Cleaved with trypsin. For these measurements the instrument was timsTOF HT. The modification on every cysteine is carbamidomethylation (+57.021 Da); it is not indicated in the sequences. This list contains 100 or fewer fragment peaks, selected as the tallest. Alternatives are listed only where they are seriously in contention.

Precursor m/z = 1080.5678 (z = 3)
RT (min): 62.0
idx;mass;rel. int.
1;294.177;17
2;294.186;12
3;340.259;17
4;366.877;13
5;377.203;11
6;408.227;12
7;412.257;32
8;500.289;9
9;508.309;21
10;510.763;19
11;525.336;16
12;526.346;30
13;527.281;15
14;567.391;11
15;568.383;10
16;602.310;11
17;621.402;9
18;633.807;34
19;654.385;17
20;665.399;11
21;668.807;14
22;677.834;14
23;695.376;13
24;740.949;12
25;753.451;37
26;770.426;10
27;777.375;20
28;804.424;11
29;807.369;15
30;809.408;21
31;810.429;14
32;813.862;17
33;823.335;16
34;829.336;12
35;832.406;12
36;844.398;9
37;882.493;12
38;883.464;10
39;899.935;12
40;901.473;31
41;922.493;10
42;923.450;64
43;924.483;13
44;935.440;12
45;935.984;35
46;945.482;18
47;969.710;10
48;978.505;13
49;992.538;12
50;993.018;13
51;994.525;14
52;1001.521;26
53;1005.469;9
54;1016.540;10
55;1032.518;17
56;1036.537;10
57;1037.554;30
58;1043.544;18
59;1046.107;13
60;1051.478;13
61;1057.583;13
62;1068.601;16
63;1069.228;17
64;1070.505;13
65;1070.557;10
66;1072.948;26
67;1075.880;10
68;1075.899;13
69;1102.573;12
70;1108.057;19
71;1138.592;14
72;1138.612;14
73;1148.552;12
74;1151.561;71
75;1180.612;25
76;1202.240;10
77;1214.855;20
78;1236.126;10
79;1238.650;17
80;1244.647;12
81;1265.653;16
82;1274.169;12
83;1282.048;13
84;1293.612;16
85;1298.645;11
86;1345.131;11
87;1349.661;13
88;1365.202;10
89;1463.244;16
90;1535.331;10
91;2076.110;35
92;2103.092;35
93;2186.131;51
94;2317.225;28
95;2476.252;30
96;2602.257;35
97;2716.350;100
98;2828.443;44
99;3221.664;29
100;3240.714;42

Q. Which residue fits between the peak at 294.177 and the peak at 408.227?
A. The interval measures 114.050 and matches asparagine (N), residue mass 114.043.

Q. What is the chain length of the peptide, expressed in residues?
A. Its length is 29 residues.

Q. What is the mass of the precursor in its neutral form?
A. From (m/z − 1.00728) × 3 we get 3238.682 Da.

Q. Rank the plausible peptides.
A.
1) ANILLLDEPTNHLDLESITTLNNSLSNFK (almost certain)

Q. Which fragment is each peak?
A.
y2: 294.177
y3: 408.227
y6: 695.376
y7: 809.408
y8: 923.450
y9: 1036.537
y11: 1238.650
y23: 2602.257
y25: 2828.443
b4: 412.257
b5: 525.336
b7: 753.451
b8: 882.493
b16++: 901.473
b18++: 1001.521
b19: 2103.092
b20++: 1102.573
b21: 2317.225
y24-NH3++: 1349.661
b5-NH3: 508.309
b6-NH3: 621.402
b17-H2O++: 935.984
b18-H2O++: 992.538
b18-NH3++: 993.018
b19-NH3++: 1043.544
b20-H2O: 2186.131
int ILL: 340.259

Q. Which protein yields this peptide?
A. Probable ATP-binding protein YbiT (D1631_01175, A0A3M7LGC0), residues 459 to 487.